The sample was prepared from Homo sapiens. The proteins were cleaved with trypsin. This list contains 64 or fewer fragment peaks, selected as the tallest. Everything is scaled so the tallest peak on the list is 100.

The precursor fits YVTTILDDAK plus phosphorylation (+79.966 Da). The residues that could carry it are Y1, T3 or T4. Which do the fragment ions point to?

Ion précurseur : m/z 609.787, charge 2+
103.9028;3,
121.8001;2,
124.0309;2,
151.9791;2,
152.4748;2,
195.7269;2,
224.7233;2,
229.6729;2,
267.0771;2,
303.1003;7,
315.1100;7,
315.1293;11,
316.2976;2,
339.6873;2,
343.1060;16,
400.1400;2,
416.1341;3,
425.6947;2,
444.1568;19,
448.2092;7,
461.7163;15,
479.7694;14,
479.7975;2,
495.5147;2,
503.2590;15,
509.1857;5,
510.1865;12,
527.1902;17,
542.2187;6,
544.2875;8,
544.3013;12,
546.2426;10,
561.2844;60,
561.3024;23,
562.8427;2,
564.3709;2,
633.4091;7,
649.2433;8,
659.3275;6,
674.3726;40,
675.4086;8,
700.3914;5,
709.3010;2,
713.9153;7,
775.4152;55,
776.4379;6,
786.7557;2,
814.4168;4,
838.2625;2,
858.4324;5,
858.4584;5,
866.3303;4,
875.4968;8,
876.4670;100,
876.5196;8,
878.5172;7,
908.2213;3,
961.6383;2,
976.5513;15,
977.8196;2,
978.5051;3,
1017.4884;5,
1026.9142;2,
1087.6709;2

The modification is on Y1: Y(ph)VTTILDDAK. The ion evidence from b2 at 343.1060 and y8 at 876.4670 matches a modified Y1 and not a modification on T3. Modification at Y1 explains b3 at 444.1568, y7 at 775.4152 and y8 at 876.4670; modification at T4 does not.

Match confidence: near certain, 99%
Labelled peaks: 876.4670 is y8; 561.2844 is y5; 775.4152 is y7; 674.3726 is y6; 444.1568 is b3; 527.1902 is b4-H2O; 343.1060 is b2; 315.1100 is a2; 448.2092 is y4; 858.4584 is y8-H2O